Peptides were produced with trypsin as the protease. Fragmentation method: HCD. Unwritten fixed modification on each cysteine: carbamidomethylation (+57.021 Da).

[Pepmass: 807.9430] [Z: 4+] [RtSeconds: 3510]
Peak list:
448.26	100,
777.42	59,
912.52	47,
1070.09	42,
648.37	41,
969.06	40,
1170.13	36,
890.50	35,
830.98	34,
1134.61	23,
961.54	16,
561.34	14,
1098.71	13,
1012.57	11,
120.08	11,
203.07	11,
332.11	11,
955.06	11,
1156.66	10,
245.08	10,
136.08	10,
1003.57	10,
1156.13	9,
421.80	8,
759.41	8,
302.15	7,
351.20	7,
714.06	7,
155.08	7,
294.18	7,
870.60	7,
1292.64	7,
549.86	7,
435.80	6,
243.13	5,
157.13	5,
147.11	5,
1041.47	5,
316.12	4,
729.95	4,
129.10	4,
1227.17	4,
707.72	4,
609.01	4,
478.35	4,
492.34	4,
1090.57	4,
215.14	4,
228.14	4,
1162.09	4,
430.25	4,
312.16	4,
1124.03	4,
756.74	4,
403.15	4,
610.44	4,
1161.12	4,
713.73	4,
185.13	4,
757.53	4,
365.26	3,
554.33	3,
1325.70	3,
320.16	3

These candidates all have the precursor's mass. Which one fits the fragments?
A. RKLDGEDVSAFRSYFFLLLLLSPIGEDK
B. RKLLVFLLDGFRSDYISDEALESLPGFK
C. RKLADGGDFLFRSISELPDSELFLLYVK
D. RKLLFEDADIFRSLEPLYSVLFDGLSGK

Option B: RKLLVFLLDGFRSDYISDEALESLPGFK.

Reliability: firm
Identified fragments:
y1: 147.11
y2: 294.18
y3: 351.20
y4: 448.26
y5: 561.34
y6: 648.37
y7: 777.42
y8: 890.50
y9: 961.54
y12: 1292.64
b5: 610.44
b7: 870.60
b7++: 435.80
b8++: 492.34
b9: 1098.71
b9++: 549.86
b12++: 729.95
b14++: 830.98
b14+++: 554.33
b15++: 912.52
b16++: 969.06
b17++: 1012.57
b18++: 1070.09
b18+++: 713.73
b19++: 1134.61
b19+++: 756.74
b20++: 1170.13
y1-H2O: 129.10
y4-H2O: 430.25
y7-H2O: 759.41
b17-H2O++: 1003.57
b20-H2O++: 1161.12
b23-H2O++: 1325.70
internal-PG: 155.08
internal-AL-CO: 157.13
internal-AL: 185.13
internal-SD: 203.07
internal-LE-CO: 215.14
internal-LE: 243.13
internal-DE: 245.08
internal-PGF: 302.15
internal-DEA: 316.12
internal-SDE: 332.11
internal-SDEA: 403.15
imm(F): 120.08
imm(Y): 136.08
b18+++ isotope: 714.06